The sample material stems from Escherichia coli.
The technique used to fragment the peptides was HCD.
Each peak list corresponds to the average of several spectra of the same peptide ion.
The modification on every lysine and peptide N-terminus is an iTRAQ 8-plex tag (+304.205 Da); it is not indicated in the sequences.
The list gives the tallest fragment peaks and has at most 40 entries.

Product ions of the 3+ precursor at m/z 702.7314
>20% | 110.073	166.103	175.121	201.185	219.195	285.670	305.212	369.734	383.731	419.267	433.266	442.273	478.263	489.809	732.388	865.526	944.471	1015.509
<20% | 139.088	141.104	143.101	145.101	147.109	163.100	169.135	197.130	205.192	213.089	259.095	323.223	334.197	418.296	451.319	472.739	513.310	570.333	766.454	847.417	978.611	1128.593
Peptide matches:
#1 HAGPVVLIAPDMQNALR [near certain, 99%]
Modifications: only the fixed ones
Share of listed intensity explained: 65%
From protein: Transcription-repair-coupling factor (mfd, P30958)
Protein positions: 38-54
Protein's organism: Escherichia coli
Residues whose order the peaks leave open: M12-L16
Annotated peaks:
* 433.266 = b6²⁺
* 383.731 = b5²⁺
* 944.471 = y8
* 110.073 = immonium H
* 732.388 = y6
* 1015.509 = y9
* 175.121 = y1
* 285.670 = b3²⁺
* 865.526 = b6
* 489.809 = b7²⁺
* 442.273 = b1
* 305.212 = cleaved tag
* 213.089 = internal-PD
* 570.333 = b3
* 169.135 = internal-PV-CO
* 334.197 = b4²⁺
* 978.611 = b7
* 847.417 = y7
* 513.310 = b2
* 1128.593 = y10
* 766.454 = b5
* 197.130 = internal-PV
* 472.739 = y8²⁺